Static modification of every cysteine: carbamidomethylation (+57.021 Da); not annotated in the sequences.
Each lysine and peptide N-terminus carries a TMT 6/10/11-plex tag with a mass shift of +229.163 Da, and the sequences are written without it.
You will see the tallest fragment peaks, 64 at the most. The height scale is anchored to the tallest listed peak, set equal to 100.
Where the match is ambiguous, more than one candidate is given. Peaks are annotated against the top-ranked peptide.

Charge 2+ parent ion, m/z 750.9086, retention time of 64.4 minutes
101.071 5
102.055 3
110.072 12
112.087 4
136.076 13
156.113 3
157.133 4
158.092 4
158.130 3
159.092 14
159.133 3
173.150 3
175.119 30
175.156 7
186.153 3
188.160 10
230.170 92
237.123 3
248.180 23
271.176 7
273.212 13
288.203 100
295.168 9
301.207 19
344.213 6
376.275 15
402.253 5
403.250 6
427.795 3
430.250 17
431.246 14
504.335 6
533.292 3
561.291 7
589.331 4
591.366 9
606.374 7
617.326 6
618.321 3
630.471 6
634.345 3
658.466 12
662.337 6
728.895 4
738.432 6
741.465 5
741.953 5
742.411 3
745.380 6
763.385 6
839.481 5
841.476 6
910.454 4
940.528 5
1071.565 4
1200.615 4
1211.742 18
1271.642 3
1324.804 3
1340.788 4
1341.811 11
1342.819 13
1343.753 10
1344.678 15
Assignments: 376.275 y1 +K | 504.335 y2 +Q | 591.366 y3 +S | 738.432 y4 +F | 839.481 y5 +T | 940.528 y6 +T | 1071.565 y7 +M | 1200.615 y8 +E | 301.207 b1 +A | 430.250 b2 +E | 561.291 b3 +M | 662.337 b4 +T | 763.385 b5 +T | 910.454 b6 +F | 745.380 b5-H2O | 273.212 a1 | 402.253 a2 | 533.292 a3 | 634.345 a4 | 101.071 imm Q | 102.055 imm E | 230.170 whole tag
Peptide call: AEMTTFSQK (99%)
Formula: C60[13C]8H111N13[15N]2O20S; Calculated monoisotopic mass: 1499.8060 Da; Mass error: -2.2 ppm; Backbone bonds with an ion: 8 of 8; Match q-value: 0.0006; Protein: Conglutinin (CGN1, P23805); Residues: 21-29; Measured neutral mass: 1499.803 Da; Peptide ends: one end was not made by the enzyme; Order taken from the database: none

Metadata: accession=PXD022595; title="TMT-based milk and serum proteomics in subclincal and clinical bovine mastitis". Sample from Bos taurus. The protease used was trypsin. The instrument in this experiment was Q Exactive.